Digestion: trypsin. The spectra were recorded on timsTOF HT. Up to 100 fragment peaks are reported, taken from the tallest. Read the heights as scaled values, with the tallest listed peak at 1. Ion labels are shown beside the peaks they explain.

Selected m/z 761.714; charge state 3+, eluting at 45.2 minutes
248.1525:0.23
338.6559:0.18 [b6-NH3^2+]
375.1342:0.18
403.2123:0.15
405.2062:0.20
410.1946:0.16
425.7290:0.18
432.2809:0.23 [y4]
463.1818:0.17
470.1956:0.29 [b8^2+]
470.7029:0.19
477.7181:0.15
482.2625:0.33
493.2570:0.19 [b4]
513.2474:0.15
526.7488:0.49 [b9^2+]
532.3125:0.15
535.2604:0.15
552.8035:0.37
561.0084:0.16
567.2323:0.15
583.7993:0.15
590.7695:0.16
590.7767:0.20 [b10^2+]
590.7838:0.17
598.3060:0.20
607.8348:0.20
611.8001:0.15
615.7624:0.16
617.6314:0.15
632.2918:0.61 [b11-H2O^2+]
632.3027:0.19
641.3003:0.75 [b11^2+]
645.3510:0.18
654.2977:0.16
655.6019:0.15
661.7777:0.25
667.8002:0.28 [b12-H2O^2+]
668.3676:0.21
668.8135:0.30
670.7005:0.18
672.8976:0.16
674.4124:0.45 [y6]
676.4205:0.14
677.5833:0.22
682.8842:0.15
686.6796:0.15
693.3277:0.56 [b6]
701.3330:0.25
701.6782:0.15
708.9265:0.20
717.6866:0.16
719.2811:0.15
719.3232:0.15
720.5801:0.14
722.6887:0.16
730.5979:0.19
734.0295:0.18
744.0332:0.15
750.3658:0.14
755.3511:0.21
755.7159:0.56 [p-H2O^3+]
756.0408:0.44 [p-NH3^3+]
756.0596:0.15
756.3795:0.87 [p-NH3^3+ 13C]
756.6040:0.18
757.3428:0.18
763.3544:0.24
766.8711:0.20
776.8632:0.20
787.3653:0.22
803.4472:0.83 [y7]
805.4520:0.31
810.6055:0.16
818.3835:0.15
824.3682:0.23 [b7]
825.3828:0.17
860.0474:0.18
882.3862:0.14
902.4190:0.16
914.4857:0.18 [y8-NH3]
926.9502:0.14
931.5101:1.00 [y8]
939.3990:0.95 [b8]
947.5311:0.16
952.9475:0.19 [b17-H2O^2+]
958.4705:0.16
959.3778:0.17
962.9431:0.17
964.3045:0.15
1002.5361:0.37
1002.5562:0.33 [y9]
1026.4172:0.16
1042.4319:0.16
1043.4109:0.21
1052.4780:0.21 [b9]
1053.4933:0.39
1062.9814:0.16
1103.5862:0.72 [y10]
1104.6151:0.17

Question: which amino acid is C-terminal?
Lysine, symbol K.

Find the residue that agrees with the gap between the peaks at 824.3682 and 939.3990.
Gap 115.0308: aspartate (D), residue mass 115.0269.

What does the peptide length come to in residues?
20 residues long.

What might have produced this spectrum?
VHQQAEMDLQTAQEELALTK (confidence 99%)

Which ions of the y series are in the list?
y4, y6, y7, y8, y9 and y10.

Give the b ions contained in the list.
b4, b6, b7, b8, b9, b10 and b11.